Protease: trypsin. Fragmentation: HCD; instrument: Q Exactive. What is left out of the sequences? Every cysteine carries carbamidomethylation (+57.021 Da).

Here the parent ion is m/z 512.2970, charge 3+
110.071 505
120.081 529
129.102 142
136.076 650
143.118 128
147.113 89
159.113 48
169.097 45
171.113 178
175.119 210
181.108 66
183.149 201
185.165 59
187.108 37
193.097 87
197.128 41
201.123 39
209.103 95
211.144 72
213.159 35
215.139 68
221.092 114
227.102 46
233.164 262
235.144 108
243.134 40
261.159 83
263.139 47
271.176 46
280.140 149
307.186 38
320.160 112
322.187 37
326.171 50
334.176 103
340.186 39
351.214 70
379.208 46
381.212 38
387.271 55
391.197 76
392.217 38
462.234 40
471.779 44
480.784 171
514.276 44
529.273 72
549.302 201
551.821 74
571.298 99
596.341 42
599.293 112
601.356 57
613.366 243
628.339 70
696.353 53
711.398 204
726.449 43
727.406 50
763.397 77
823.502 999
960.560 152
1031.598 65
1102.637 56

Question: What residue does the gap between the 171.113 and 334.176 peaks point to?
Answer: The spacing of 163.063 matches tyrosine (Y), whose residue mass is 163.063.

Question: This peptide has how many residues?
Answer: 14 residues.

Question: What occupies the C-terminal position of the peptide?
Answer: Arginine (R).

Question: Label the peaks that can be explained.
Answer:
| m/z | ion |
|---|---|
| 110.07 | imm(H) |
| 136.08 | imm(Y) |
| 143.12 | a2 |
| 171.11 | b2 |
| 175.12 | y1 |
| 181.11 | AH-CO internal |
| 183.15 | PI-CO internal |
| 185.17 | VI-CO internal |
| 193.10 | GY-CO internal |
| 209.10 | AH internal |
| 211.14 | PI internal |
| 213.16 | VI internal |
| 221.09 | GY internal |
| 227.10 | PE internal |
| 235.14 | YV-CO internal |
| 263.14 | YV internal |
| 271.18 | y2-NH3 |
| 280.14 | AAH internal |
| 307.19 | y5++ |
| 320.16 | GYV internal |
| 326.17 | PEV internal |
| 334.18 | b3 |
| 340.19 | IPE internal |
| 379.21 | VAAH internal |
| 387.27 | y3 |
| 391.20 | GYVA internal |
| 471.78 | y8-H2O++ |
| 480.78 | y8++ |
| 551.82 | y10++ |
| 596.34 | y5-NH3 |
| 601.36 | y11++ |
| 613.37 | y5 |
| 711.40 | y13++ |
| 726.45 | y6 |
| 823.50 | y7 |
| 960.56 | y8 |
| 1031.60 | y9 |
| 1102.64 | y10 |

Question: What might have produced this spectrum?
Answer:
* IGYVAAHPIPEVIR (99%)

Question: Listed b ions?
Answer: b2 and b3.

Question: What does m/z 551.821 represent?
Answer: The peak at m/z 551.821 is y10++: the last 10 residues (AAHPIPEVIR), charge 2+.

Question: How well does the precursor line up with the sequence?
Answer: Theoretical m/z = 512.2962, thus error = +1.6 ppm.